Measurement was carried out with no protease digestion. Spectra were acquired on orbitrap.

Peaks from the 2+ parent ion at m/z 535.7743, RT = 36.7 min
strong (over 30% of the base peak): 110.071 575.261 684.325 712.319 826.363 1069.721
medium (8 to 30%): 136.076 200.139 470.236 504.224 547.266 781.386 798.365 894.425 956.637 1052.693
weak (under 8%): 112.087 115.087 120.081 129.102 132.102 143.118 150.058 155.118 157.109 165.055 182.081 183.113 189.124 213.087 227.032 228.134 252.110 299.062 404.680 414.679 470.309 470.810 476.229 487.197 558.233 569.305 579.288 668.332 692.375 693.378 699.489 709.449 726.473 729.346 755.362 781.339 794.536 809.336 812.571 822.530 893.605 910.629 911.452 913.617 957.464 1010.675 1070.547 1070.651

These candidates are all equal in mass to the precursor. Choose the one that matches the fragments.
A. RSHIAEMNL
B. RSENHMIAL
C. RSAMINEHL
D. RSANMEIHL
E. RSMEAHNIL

Option E.

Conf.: 99%
Annotated peaks: 110.071 (immonium H) | 112.087 (immonium R-NH3) | 132.102 (y1) | 200.139 (NI-CO internal) | 228.134 (NI internal) | 252.110 (HN internal) | 404.680 (b7-H2O++) | 476.229 (a4) | 487.197 (b4-NH3) | 504.224 (b4) | 547.266 (a5) | 558.233 (b5-NH3) | 575.261 (b5) | 684.325 (a6) | 712.319 (b6) | 798.365 (a7) | 809.336 (b7-NH3) | 826.363 (b7) | 1070.547 (prec)
Another precursor seems to contribute: RTIAKRLVL, charge 2, m/z 535.36; its peaks: 699.489 (y6) | 726.473 (b6) | 812.571 (y7) | 913.617 (y8)